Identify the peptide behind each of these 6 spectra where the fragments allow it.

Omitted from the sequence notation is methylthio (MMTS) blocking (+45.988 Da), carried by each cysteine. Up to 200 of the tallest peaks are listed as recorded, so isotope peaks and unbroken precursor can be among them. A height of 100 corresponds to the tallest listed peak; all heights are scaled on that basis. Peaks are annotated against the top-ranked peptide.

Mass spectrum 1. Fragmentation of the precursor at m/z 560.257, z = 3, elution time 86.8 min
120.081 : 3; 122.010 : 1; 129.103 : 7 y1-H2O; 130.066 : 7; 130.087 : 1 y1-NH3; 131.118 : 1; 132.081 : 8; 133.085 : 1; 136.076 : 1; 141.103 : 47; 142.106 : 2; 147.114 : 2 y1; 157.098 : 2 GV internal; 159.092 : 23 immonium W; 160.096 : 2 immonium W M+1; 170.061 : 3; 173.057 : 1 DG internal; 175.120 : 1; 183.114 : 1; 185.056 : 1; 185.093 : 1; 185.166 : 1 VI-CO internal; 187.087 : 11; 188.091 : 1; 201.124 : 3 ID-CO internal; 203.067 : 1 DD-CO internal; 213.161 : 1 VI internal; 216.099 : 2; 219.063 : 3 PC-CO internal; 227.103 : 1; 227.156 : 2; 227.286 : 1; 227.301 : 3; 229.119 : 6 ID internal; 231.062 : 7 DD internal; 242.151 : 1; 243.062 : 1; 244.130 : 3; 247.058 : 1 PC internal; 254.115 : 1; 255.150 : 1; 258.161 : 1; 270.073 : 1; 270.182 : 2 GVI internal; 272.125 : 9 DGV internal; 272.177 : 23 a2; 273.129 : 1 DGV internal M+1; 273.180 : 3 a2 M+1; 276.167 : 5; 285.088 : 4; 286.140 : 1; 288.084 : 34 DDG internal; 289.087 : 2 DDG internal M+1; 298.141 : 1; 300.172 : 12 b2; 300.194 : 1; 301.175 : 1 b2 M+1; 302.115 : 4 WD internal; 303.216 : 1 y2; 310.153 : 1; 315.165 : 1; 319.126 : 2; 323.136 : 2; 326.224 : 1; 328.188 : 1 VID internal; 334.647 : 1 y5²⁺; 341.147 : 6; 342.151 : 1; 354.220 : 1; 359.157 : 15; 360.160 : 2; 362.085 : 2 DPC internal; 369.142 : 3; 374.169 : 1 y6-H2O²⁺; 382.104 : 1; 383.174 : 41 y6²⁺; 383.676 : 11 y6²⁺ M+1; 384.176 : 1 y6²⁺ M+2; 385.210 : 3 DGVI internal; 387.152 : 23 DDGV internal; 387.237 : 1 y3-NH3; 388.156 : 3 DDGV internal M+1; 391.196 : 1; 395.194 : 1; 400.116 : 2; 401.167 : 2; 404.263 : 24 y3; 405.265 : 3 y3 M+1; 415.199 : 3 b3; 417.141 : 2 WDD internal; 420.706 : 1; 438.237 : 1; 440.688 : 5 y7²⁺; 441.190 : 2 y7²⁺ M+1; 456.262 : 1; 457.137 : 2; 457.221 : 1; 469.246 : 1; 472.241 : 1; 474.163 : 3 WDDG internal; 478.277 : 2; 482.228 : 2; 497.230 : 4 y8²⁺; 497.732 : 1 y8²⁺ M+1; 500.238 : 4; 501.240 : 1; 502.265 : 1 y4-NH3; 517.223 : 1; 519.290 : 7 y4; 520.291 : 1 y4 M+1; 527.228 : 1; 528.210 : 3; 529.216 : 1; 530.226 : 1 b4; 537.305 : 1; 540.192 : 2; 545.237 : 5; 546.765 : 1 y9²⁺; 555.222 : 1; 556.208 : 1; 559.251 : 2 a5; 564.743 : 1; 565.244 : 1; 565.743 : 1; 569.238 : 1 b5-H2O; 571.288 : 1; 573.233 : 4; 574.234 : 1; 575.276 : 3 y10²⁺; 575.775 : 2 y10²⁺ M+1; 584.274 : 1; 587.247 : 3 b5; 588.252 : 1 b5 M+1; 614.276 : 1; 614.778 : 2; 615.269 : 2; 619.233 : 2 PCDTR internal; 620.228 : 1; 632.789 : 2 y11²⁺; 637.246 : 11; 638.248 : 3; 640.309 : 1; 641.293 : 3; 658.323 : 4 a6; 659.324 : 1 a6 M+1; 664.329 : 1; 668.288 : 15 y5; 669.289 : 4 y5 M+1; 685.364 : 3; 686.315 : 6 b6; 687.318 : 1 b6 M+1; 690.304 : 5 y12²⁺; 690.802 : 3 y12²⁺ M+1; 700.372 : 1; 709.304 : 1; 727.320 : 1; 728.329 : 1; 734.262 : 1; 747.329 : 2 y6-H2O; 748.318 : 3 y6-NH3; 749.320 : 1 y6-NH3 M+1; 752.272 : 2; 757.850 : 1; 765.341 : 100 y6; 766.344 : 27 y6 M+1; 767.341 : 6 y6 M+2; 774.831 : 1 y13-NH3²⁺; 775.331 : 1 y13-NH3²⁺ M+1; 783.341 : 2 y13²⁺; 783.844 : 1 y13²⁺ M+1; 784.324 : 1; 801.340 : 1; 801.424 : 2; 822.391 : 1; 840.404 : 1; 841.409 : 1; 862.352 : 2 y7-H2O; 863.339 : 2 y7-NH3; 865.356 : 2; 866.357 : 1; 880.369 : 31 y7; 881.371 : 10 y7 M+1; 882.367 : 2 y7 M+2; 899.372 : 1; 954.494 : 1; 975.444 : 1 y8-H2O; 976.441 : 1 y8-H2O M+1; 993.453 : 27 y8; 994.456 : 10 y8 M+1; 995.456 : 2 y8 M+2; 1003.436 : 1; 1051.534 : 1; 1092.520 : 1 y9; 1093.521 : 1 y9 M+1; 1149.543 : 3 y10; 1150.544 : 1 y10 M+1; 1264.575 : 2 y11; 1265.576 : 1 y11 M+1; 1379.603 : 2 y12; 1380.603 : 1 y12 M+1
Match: LWDDGVIDPCDTRK
Probability: 0.99
Calculated monoisotopic mass: 1677.7491 Da; Measured neutral mass: 1677.749 Da; Order not fixed by the main ion series: none

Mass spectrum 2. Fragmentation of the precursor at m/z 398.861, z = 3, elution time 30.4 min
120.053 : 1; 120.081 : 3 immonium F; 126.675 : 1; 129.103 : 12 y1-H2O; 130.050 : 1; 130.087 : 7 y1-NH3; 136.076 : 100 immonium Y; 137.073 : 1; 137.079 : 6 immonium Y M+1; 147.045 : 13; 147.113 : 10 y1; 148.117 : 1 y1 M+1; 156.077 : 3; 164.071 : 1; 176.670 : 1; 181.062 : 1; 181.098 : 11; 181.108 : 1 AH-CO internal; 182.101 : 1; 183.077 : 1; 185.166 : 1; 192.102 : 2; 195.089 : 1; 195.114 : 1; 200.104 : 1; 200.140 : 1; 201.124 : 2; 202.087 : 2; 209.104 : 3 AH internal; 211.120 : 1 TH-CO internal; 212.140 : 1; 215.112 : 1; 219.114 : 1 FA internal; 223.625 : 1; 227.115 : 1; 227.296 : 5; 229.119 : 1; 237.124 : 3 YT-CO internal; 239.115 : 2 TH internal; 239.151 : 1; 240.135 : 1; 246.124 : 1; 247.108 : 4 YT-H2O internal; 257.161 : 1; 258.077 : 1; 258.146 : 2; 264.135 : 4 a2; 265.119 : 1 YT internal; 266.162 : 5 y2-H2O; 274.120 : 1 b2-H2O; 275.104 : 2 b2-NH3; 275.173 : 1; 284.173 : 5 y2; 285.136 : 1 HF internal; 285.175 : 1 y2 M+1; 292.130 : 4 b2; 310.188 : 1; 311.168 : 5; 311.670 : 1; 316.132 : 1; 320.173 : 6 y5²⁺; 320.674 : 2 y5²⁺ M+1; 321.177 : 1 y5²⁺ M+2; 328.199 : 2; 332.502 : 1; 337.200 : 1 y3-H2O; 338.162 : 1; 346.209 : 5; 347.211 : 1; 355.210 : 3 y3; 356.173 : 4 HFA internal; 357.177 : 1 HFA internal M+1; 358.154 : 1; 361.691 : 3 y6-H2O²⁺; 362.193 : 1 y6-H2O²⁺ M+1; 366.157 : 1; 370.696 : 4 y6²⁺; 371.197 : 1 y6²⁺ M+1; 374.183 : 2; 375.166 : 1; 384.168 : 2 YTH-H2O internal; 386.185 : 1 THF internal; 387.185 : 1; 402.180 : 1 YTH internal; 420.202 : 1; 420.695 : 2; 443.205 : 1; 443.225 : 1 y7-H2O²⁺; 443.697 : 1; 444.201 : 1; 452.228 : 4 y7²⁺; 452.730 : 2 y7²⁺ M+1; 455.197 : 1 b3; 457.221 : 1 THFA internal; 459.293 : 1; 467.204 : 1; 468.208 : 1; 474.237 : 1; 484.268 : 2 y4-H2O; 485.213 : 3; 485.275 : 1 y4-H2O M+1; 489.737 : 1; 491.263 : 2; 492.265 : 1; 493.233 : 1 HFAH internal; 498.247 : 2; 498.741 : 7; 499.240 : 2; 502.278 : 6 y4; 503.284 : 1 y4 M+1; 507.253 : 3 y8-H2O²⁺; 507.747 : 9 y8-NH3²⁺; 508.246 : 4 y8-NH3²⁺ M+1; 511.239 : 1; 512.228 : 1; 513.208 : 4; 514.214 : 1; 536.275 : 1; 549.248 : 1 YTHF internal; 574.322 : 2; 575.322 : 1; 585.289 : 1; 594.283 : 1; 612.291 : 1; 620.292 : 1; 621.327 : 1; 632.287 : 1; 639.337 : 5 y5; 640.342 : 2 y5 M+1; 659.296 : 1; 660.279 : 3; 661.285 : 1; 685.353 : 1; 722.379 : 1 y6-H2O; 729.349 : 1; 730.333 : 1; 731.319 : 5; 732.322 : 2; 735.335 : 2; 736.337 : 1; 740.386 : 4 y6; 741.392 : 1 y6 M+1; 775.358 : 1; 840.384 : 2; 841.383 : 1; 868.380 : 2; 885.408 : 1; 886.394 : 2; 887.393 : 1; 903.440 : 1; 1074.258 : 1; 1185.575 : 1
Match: YQYTHFAHK
Probability: 0.99
Calculated monoisotopic mass: 1193.5618 Da; Measured neutral mass: 1193.561 Da; Order not fixed by the main ion series: Y1-Q2

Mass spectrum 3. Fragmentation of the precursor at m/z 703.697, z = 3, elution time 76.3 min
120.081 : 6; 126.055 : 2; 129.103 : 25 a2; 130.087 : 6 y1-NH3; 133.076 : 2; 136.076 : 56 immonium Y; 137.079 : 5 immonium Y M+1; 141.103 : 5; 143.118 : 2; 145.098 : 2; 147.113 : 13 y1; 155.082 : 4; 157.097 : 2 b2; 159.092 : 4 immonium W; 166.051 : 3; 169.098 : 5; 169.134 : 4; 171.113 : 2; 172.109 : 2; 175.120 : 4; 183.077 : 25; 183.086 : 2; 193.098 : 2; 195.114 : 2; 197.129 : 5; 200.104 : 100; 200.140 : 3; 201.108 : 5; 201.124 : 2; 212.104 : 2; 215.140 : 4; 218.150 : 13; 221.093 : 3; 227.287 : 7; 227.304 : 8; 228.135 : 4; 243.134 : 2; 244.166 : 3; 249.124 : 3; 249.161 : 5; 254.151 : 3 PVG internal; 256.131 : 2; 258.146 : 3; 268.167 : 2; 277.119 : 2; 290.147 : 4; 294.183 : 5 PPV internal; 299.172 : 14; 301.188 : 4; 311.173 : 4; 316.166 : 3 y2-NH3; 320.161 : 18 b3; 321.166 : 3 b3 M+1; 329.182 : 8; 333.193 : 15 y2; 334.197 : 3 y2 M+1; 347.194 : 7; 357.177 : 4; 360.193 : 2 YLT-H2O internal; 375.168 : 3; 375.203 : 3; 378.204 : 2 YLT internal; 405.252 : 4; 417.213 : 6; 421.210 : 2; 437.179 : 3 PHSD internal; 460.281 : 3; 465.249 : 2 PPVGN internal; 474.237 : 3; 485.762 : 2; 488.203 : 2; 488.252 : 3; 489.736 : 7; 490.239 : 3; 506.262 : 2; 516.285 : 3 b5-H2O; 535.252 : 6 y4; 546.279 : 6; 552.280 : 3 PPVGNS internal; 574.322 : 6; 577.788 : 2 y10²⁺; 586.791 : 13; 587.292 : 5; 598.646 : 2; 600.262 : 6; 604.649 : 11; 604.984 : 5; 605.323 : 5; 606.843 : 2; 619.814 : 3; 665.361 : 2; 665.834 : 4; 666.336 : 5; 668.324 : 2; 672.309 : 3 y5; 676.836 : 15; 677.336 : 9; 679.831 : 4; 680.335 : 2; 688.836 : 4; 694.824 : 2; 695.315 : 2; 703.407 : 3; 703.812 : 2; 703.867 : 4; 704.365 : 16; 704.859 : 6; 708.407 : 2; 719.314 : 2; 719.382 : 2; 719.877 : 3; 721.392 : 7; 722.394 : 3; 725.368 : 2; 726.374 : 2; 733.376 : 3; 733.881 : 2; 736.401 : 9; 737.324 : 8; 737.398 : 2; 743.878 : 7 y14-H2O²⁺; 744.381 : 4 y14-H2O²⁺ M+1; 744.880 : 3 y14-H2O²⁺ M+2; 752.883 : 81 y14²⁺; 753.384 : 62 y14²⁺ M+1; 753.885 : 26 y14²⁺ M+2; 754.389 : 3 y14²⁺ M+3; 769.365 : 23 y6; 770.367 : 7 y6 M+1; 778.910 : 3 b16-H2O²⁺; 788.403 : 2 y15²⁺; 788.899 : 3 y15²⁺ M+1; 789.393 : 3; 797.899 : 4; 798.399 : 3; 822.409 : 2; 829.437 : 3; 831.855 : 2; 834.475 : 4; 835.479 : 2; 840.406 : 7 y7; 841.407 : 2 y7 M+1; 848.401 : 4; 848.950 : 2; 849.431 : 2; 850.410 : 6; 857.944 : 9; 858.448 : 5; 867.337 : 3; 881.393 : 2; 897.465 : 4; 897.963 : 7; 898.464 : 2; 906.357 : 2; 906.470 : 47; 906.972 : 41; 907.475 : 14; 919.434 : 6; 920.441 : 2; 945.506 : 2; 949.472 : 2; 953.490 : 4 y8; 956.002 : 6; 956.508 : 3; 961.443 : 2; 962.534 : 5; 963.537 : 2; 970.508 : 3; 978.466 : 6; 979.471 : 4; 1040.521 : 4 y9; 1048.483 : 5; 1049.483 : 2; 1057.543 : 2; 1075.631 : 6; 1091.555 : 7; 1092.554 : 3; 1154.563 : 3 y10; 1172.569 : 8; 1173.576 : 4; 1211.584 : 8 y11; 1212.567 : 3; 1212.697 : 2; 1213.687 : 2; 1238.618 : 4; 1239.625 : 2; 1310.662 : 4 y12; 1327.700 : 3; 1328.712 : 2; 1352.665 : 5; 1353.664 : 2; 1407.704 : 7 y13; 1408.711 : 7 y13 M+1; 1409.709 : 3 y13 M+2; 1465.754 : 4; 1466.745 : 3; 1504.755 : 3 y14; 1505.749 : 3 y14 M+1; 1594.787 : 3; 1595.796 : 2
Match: VGYLTAPPVGNSLAPHSDWK
Probability: 0.99
Calculated monoisotopic mass: 2108.0691 Da; Measured neutral mass: 2108.069 Da; Order not fixed by the main ion series: V1-G2, L4-T5, S17-D18

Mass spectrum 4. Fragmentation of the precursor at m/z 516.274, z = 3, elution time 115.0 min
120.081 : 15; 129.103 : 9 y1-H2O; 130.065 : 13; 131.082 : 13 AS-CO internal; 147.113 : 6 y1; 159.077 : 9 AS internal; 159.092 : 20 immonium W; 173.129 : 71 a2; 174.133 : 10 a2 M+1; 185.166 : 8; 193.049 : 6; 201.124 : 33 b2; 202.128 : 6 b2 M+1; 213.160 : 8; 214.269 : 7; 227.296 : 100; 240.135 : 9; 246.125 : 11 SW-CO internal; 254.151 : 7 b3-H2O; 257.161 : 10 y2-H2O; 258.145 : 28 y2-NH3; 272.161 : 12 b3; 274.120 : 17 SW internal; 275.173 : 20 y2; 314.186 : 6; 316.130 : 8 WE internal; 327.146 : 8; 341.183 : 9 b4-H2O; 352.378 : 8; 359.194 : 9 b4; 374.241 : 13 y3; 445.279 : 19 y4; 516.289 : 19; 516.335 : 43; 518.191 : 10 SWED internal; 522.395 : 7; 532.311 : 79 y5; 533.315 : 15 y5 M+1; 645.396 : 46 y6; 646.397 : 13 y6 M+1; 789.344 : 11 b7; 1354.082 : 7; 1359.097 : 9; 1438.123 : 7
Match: SLASWEDLLSAVQK
Probability: 0.99
Calculated monoisotopic mass: 1545.8039 Da; Measured neutral mass: 1545.800 Da; Order not fixed by the main ion series: S1-L2, W5-D7

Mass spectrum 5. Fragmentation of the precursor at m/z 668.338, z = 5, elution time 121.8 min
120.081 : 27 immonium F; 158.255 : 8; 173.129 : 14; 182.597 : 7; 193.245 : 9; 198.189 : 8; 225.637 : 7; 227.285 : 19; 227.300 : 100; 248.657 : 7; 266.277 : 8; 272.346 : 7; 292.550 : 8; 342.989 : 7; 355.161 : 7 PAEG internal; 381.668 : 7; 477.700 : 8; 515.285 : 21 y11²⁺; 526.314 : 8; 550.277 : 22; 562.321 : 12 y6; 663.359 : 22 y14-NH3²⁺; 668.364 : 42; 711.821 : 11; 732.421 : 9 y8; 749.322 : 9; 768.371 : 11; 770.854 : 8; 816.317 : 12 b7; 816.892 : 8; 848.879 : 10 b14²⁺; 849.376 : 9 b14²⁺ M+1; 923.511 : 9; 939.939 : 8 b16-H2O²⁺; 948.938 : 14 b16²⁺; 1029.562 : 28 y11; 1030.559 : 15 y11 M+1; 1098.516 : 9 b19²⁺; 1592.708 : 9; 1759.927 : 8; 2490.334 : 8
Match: RNDDEDAKEEFFSLVTVAEIPAEGLSGLGTK
Probability: 0.60
Other contenders: none of these, 0.40
Measured neutral mass: 3336.654 Da

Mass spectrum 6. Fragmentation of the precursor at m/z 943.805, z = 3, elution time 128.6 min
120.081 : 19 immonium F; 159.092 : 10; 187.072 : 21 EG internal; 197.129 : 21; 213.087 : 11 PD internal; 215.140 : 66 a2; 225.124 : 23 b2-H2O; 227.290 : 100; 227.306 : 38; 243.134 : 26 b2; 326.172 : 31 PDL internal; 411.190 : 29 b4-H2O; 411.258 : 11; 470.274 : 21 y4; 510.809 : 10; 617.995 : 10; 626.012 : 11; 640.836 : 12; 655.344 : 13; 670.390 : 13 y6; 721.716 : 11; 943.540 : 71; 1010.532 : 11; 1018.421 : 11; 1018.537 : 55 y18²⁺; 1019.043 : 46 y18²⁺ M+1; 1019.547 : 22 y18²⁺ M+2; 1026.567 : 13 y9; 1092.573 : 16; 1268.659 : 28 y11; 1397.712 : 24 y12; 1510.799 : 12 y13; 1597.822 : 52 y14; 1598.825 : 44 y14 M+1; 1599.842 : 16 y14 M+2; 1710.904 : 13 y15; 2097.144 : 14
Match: ELEGMSFPDLISLENQLNESLHSVK
Probability: 0.90
Calculated monoisotopic mass: 2828.3902 Da; Measured neutral mass: 2828.393 Da; Order not fixed by the main ion series: E1-L2, E3-F7, P8-L10, N15-Q16, L17-E19, S20-L21, H22-K25

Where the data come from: Species sampled: Arabidopsis thaliana. Recorded for this sample: strain: Col-0; material: seedlings, 7-day-old; extract: streptavidin pull-down of biotinylated proteins, on-bead trypsin digest. Peptides were produced with trypsin as the protease. Instrument: Orbitrap Exploris 480, HCD.